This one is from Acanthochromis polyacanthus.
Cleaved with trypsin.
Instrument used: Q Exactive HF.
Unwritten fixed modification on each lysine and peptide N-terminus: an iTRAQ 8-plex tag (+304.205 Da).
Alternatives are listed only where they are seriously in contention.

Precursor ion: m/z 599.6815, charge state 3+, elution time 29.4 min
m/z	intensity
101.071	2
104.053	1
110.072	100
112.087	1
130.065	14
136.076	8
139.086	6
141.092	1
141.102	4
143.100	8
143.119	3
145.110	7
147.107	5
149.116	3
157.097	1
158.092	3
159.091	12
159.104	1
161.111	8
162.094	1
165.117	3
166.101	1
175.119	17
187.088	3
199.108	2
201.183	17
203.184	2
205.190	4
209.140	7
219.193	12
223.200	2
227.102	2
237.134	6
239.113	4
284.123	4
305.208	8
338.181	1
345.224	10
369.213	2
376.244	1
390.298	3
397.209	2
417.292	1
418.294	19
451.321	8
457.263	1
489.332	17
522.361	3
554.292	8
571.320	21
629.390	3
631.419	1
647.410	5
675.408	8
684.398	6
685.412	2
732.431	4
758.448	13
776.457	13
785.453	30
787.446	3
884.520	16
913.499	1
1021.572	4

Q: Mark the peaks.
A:
110.072  immonium H
112.087  immonium R-NH3
158.092  y1-NH3
159.091  immonium W
175.119  y1
199.108  int(PE-CO)
209.140  int(HV-CO)
227.102  int(PE)
237.134  int(HV)
239.113  int(TH)
284.123  int(PEG)
338.181  int(THV)
345.224  y3
390.298  a1
397.209  int(IPEG)
418.294  b1
457.263  b5++
489.332  b2
554.292  y5-NH3
571.320  y5
647.410  a3
675.408  b3
684.398  y6
758.448  b4-H2O
776.457  b4
785.453  y7
884.520  y8
1021.572  y9

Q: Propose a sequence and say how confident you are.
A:
#1 IAWTHVTIPEGLR (0.99)

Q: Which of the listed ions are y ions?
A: y1, y3, y5, y6, y7, y8 and y9.

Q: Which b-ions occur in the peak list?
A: b1, b2, b3, b4 and b5.

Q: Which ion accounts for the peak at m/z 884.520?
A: The m/z 884.520 peak is y8, meaning the last 8 residues (VTIPEGLR), charge 1+.

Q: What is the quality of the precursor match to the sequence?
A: Theoretical m/z = 599.6823, thus error = -1.4 ppm.